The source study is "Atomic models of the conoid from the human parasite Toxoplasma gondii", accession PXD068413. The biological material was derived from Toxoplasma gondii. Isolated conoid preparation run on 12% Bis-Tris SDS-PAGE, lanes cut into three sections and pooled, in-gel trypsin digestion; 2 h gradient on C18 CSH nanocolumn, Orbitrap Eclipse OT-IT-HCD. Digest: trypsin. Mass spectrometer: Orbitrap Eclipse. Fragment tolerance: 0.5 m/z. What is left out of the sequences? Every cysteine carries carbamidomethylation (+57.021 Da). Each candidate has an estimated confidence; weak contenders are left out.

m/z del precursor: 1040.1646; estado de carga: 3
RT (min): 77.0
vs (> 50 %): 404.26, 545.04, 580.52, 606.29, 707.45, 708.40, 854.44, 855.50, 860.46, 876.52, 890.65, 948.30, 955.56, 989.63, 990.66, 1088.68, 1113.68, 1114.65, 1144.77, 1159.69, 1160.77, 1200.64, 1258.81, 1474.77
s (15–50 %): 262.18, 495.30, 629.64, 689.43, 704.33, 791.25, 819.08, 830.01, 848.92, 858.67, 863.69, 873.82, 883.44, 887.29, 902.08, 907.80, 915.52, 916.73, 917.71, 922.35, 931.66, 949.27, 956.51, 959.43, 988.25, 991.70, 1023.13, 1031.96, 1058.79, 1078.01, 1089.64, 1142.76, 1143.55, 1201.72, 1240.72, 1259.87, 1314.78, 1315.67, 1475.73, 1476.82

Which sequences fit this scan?
EVPHAVAGDIVAVSGLECNSGTTFTSDAASR [confident, 99%]

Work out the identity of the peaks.
y2+ (262.18) | y4+ (404.26) | b11++ (545.04) | b12++ (580.52) | y6+ (606.29) | y7+ (707.45) | y8+ (854.44) | b9+ (876.52) | y9+ (955.56) | y9+ isotope (956.51) | b10+ (989.63) | b10+ isotope (990.66) | b21++ (1031.96) | b11+ (1088.68) | b11+ isotope (1089.64) | y11+ (1113.68) | y11+ isotope (1114.65) | b12+ (1159.69) | y12+ (1200.64) | y12+ isotope (1201.72) | b13+ (1258.81) | b13+ isotope (1259.87) | y13+ (1314.78) | y14+ (1474.77) | y14+ isotope (1475.73)

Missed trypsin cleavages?
None were missed.

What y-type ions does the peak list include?
y2, y4, y6, y7, y8, y9, y11, y12, y13 and y14.

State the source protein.
Elongation factor G, mitochondrial (TGME49_260170, S8GCD1), residues 541 to 571.

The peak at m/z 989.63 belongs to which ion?
mz=989.63; ion=b10+; description=the first 10 residues (EVPHAVAGDI), charge 1+